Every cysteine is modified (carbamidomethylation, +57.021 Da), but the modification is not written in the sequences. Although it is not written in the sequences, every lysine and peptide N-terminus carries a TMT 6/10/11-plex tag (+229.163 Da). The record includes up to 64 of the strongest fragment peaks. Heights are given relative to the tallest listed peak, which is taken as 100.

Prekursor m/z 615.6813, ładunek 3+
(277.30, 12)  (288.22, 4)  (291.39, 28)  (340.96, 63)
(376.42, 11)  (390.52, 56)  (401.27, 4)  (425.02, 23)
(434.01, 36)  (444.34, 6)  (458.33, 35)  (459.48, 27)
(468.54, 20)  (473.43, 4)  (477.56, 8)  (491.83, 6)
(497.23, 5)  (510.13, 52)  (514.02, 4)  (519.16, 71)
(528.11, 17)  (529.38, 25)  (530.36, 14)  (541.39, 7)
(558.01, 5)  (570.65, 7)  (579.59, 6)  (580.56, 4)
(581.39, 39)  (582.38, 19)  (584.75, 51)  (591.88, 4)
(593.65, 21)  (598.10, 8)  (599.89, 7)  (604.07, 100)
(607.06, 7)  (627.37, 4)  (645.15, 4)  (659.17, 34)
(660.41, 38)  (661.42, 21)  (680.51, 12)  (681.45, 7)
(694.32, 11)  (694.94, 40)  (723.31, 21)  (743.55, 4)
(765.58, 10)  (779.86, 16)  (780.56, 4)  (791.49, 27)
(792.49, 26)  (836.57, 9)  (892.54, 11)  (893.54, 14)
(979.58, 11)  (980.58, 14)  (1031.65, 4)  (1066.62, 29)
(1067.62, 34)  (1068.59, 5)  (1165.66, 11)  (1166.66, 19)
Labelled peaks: y2 = 288.22 | y3 = 401.27 | y4 = 458.33 | y5 = 529.38 | y6 = 660.41 | y7 = 791.49 | y8 = 892.54 | y9 = 979.58 | y10 = 1066.62 | y11 = 1165.66 | b2 = 444.34 | b3 = 581.39 | b3²⁺ = 291.39 | b4 = 680.51 | b4²⁺ = 340.96 | b5²⁺ = 390.52 | b6²⁺ = 434.01 | b7²⁺ = 477.56 | b8²⁺ = 528.11 | b9²⁺ = 593.65 | b10²⁺ = 659.17 | b11²⁺ = 694.32 | b12²⁺ = 723.31 | b13²⁺ = 779.86 | b3 M+1 = 582.38 | y6 M+1 = 661.42 | b4 M+1 = 681.45
Assignment: ITHVVSSTMMAGLLR
Conf.: near certain, 99%
PTMs: only the fixed ones; Molecular formula: C77[13C]4H142N21[15N]O22S2; Monoisotopic mass: 1844.0215 Da; Error: +0.3 ppm; Intensity explained: 49%; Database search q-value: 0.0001; Protein match: SHC SH2 domain-binding protein 1 (SHCBP1, Q8NEM2); Species: Homo sapiens; Precursor neutral mass: 1844.022 Da; Order not fixed by the main ion series: I1-T2, L14-R15

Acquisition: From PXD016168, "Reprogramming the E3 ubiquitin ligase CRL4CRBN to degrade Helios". Biological source: Homo sapiens. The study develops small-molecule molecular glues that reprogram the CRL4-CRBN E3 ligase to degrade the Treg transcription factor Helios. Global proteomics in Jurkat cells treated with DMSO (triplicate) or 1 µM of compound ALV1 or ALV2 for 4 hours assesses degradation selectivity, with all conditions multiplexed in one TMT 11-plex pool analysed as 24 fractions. Recorded for this sample: run type: fraction series; strain: Jurkat; material: cells; health: T-cell acute lymphoblastic leukemia cell line; time: 4 hours; tmt channels: vehicle (DMSO) x3, ALV1 1 µM, ALV2 1 µM; fraction: 10. The proteins had been digested by trypsin. Data were collected with CID fragmentation on Orbitrap Fusion Lumos. Fragment m/z values are accurate only to about 0.5.